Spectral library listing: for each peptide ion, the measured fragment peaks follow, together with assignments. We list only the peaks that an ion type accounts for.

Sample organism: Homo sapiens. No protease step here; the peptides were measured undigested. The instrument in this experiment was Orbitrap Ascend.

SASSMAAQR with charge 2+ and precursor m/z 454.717
115.087 1 internal-AA-CO
131.082 38 a2+
143.082 2 internal-AA
147.077 3 internal-SS-CO
157.061 2 internal-SS-H2O
159.077 12 b2+
175.072 2 internal-SS
175.119 8 y1+
200.103 2 internal-AQ
228.098 4 b3-H2O+
246.109 3 b3+
286.152 3 y2-NH3+
288.650 3 y5++
303.178 3 y2+
315.130 3 b4-H2O+
323.159 2 y6-H2O++
357.188 2 y3-NH3+
366.678 7 y7-H2O++
374.215 17 y3+
428.226 3 y4-NH3+
445.252 50 y4+
446.175 1 b5-H2O+
576.293 39 y5+
646.300 1 y6-NH3+
663.325 46 y6+
732.348 4 y7-H2O+
750.357 100 y7+
821.393 4 y8+
Assignment confidence: 99%

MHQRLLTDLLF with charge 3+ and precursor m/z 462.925
110.071 2 Imm-H
120.081 31 Imm-F
166.087 15 y1+
269.107 6 b2+
279.171 1 y2+
333.678 1 b5++
390.222 3 b6++
440.745 2 b7++
489.253 3 b8-H2O++
611.343 2 b10++
995.511 100 b8+
1108.595 29 b9+
Assignment confidence: 99%

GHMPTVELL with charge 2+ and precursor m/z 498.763
110.071 3 Imm-H
132.102 12 y1+
173.129 2 internal-TV-CO
195.088 7 b2+
201.124 2 internal-TV
215.139 4 internal-EL-CO
229.119 2 internal-VE
243.135 2 internal-EL
245.186 20 y2+
312.154 1 b6++
326.129 18 b3+
427.218 7 internal-PTVE
506.218 3 b5-H2O+
524.229 4 b5+
595.301 2 a6+
605.285 7 b6-H2O+
623.299 15 b6+
724.346 5 a7+
734.323 10 b7-H2O+
752.340 100 b7+
837.429 5 a8+
847.418 4 b8-H2O+
865.427 31 b8+
Assignment confidence: 99%

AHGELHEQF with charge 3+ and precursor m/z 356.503
110.071 35 Imm-H
120.081 100 Imm-F
166.087 7 y1+
181.109 6 a2+
209.104 37 b2+
248.113 6 b3-H2O+
266.125 4 b3+
323.159 11 b6++
378.676 9 b7-H2O++
387.682 12 b7++
395.168 8 b4+
508.255 5 b5+
Assignment confidence: 99%

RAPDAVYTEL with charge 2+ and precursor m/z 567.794
132.102 5 y1+
136.076 26 Imm-Y
185.092 2 internal-PD-CO
203.103 8 internal-TE-CO
213.087 4 internal-PD
228.146 2 b2+
231.098 14 internal-TE
243.134 25 y2-H2O+
247.108 13 internal-YT-H2O
261.145 2 y2+
265.119 2 internal-YT
344.183 2 y3-H2O+
362.193 4 y3+
376.151 6 internal-YTE-H2O
387.201 3 b7++
394.162 1 internal-YTE
440.225 13 b4+
507.245 3 y4-H2O+
511.263 25 b5+
525.257 3 y4+
558.791 4 prec-H2O++
582.335 14 a6+
610.331 100 b6+
745.399 16 a7+
773.395 63 b7+
846.449 7 a8+
856.432 62 b8-H2O+
874.443 45 b8+
975.492 7 a9+
985.470 15 b9-H2O+
1003.485 32 b9+
Assignment confidence: 99%

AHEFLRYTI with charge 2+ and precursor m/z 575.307
110.071 6 Imm-H
120.081 100 Imm-F
136.076 2 Imm-Y
181.109 3 a2+
209.104 12 b2+
215.140 1 y2-H2O+
338.147 3 b3+
509.758 2 b8++
566.301 2 prec-H2O++
665.398 2 y5+
812.469 11 y6+
923.498 1 y7-H2O+
941.511 24 y7+
1078.570 11 y8+
1149.607 25 prec+
Assignment confidence: 99%